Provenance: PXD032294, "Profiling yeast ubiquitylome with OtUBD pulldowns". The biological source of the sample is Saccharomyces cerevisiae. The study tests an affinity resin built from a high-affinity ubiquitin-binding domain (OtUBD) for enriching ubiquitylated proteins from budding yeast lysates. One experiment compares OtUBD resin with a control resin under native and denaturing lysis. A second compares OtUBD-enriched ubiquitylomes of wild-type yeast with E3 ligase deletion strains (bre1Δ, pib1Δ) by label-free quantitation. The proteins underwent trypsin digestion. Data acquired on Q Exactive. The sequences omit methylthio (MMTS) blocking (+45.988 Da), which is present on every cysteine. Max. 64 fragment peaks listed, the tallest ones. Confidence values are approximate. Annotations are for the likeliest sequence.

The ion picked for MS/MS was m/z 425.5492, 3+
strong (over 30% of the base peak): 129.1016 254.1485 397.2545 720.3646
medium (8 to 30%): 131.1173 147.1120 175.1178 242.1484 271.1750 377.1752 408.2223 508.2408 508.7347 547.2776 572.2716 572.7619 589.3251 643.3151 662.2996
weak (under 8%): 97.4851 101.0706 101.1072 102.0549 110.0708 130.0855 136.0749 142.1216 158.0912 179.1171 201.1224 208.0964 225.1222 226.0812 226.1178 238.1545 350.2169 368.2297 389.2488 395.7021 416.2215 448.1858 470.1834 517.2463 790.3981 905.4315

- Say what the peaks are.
  175.1178,y1+ +R
377.1752,y3+ +SD
547.2776,y5+ +GL
662.2996,y6+ +D
790.3981,y7+ +K
395.7021,y7++
905.4315,y8+ +D
517.2463,y9++ +Q
242.1484,b2+ +LQ
158.0912,y1-NH3+
508.2408,y9-H2O++
508.7347,y9-NH3++
572.2716,y10-H2O++
572.7619,y10-NH3++
225.1222,b2-NH3+
101.0706,Imm-Q
101.1072,Imm-K

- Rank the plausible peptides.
  LQQDKDGLSDR (0.99)

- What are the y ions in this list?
  y1, y3, y5, y6, y7, y8 and y9.

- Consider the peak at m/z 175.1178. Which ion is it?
  That peak, m/z 175.1178, is y1+: the last residue (R), charge 1+.

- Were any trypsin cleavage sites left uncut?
  It contains 1, located after K5.